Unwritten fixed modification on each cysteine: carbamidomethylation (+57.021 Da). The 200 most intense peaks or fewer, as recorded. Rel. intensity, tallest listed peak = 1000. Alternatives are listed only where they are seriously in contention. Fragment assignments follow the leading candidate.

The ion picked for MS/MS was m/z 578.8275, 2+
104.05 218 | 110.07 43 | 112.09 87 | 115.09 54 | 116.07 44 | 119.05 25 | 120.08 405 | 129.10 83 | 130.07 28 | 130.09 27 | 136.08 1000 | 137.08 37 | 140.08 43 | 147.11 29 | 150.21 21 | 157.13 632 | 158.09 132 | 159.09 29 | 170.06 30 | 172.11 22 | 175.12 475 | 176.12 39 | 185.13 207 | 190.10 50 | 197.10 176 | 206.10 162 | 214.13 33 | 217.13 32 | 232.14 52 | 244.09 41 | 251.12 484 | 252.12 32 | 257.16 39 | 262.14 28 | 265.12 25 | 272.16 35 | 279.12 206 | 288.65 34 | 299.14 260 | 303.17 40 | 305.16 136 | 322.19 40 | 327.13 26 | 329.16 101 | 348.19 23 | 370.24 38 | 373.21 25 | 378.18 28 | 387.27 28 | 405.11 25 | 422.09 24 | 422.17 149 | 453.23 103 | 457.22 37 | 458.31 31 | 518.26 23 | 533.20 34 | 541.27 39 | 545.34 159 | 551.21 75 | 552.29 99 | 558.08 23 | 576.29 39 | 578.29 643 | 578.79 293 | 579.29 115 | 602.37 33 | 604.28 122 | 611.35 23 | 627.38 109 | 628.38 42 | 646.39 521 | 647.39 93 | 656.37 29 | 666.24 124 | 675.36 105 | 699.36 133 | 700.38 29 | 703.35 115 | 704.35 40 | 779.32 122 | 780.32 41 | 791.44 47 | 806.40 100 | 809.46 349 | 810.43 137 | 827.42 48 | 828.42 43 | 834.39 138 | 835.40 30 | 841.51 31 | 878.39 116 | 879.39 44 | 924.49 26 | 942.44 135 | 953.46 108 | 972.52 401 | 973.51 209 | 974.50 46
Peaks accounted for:
175.12,y1
387.27,y3
458.31,y4
545.34,y5
646.39,y6
809.46,y7
972.52,y8
185.13,b2
348.19,b3
158.09,y1-NH3
257.16,y2-NH3
370.24,y3-NH3
791.44,y7-H2O
157.13,a2
265.12,int. YT
272.16,int. SAL
373.21,int. TSAL
541.27,int. IYYT
112.09,R-NH3 immonium
136.08,Y immonium
137.08,Y immonium+i
176.12,y1+i
647.39,y6+i
973.51,y8+i
Match: AIYYTSALVR - good
Calculated monoisotopic mass: 1155.6288 Da
Precursor error: +10.1 ppm
Backbone bonds with an ion: 7 of 9
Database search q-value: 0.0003
Source protein: Methyltransferase (NCU05301, Q7S8Z9)
Organism: Neurospora crassa
Stretches of unproven order: A1-I2, L8-V9

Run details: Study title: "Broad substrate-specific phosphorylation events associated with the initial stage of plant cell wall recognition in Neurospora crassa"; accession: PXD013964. The sample derives from Neurospora crassa. Recorded for this sample: strain: FGSC 2489; genotype: wild type; medium: Vogel's salts, pre-grown on 2% sucrose; treatment: D-xylose; dose: 2 mM; time: 2 minute. Proteins were digested with trypsin. Spectra were acquired on Q Exactive.